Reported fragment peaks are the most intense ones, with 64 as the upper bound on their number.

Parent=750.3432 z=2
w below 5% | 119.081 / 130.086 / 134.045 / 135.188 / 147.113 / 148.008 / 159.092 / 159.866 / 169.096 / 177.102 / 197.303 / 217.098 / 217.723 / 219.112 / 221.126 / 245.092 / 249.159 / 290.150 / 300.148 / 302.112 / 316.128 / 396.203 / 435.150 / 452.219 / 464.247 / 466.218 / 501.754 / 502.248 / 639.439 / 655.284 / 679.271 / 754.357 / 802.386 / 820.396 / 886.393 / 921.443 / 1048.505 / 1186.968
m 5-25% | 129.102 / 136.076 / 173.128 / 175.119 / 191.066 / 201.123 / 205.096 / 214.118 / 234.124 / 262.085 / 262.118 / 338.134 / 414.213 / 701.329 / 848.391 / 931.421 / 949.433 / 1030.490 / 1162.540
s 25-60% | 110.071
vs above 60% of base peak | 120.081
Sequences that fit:
- LYHSEAFTVNFGD, probability 99%
Chemical formula: C69H94N16O22
Intensity explained: 78%
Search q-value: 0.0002
Observed mass: 1498.672 Da
Peak identities: 120.081 = imm(F), 110.071 = imm(H), 234.124 = int(NF-CO), 848.391 = b7, 931.421 = b8-H2O, 701.329 = b6, 136.076 = imm(Y), 205.096 = int(FG), 262.118 = int(NF), 338.134 = y3, 949.433 = b8, 214.118 = int(VN), 414.213 = b3, 191.066 = y2, 173.128 = int(TV-CO), 201.123 = int(TV), 1030.490 = b9-H2O, 466.218 = b8-H2O++, 1048.505 = b9, 134.045 = y1, 177.102 = int(FG-CO), 435.150 = y4-NH3, 820.396 = a7, 219.112 = int(AF), 249.159 = a2, 921.443 = a8, 396.203 = b3-H2O

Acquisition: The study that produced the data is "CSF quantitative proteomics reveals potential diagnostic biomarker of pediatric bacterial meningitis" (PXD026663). The biological material was derived from Homo sapiens. Recorded for this sample: material: cerebrospinal fluid. Proteins were proteolysed with trypsin. Analysis was carried out on Q Exactive. Multiply charged fragments may be listed at their singly charged m/z, since the data were charge-deconvoluted.